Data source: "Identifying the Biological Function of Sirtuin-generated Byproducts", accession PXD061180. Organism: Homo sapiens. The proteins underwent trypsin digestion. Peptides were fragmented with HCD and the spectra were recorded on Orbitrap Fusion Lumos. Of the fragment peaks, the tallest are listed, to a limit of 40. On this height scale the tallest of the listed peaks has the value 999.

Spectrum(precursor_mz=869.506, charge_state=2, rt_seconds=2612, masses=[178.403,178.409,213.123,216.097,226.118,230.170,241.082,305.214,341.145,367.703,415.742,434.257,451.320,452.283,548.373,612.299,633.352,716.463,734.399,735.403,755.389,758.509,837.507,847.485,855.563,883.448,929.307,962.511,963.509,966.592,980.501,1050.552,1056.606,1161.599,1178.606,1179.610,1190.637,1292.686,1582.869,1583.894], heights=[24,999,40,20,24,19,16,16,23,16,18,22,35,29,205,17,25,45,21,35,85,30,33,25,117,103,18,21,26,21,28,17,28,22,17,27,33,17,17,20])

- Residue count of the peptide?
  Length: 10 residues.

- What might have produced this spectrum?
  [+304.2071]-FSTDQPPLPK[+304.2071]
Chance of being right: 99%

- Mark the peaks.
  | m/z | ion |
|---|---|
| 305.21 | tag ion |
| 341.15 | int(DQP) |
| 451.32 | y1+ |
| 452.28 | b1+ |
| 548.37 | y2+ |
| 755.39 | b4+ |
| 758.51 | y4+ |
| 855.56 | y5+ |
| 883.45 | b5+ |
| 966.59 | y6-NH3+ |
| 980.50 | b6+ |
| 1190.64 | b8+ |